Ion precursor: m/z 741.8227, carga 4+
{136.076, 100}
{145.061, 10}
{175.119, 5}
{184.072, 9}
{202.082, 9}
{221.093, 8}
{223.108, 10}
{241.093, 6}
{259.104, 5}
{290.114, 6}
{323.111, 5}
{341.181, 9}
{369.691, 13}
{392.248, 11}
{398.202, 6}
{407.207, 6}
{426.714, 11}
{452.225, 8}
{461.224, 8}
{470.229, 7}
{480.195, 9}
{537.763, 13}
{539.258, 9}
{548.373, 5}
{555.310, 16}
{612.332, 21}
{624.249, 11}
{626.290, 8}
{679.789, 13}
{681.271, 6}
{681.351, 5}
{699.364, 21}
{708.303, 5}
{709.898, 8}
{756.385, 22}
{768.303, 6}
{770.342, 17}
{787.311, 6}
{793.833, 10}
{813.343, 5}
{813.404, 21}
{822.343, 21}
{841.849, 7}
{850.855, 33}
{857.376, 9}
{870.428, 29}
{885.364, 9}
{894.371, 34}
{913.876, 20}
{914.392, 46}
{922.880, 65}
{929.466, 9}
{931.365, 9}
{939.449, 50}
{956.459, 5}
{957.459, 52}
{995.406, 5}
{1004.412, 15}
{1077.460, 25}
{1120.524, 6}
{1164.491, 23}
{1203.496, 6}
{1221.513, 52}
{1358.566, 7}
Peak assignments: imm Y 136.076, internal-GS 145.061, y1 175.119, internal-GSG-H2O 184.072, internal-GSG 202.082, internal-YG 221.093, internal-GSGG 259.104, b1 392.248, y4 452.225, y5 539.258, b2 555.310, b3 612.332, y6 626.290, y14²⁺ 679.789, b4-H2O 681.351, b4 699.364, y15²⁺ 708.303, b5 756.385, y8 770.342, y18²⁺ 793.833, y19-H2O²⁺ 813.343, b6 813.404, y19²⁺ 822.343, y20-H2O²⁺ 841.849, y20²⁺ 850.855, y9 857.376, b7 870.428, y21-H2O²⁺ 885.364, y21²⁺ 894.371, y22-H2O²⁺ 913.876, y10 914.392, y22²⁺ 922.880, a8 929.466, b8-H2O 939.449, b8 957.459, y23-H2O²⁺ 995.406, y23²⁺ 1004.412, y11 1077.460, b9 1120.524, y12 1164.491, y13-H2O 1203.496, y13 1221.513, y14 1358.566
Putative peptide: (+304.21)-SYGSGGGSYGSGGGGGGHGSYGSGSSSGGYR
ID confidence: 99%
Other possibilities: n/a
Modifications: a TMTpro tag on the N-terminus | Intensity explained: 84% | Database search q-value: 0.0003 | Protein: Keratin, type II cytoskeletal 1 (KRT1, P04264) | Protein's organism: Homo sapiens | Specificity: one end was not made by the enzyme

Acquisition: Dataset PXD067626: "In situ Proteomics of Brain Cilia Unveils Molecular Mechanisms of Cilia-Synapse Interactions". The sample under study is from Mus musculus. Recorded for this sample: extract: streptavidin-enriched biotinylated proteins; fraction: fraction 6. Protease: trypsin. The spectra were recorded with HCD fragmentation.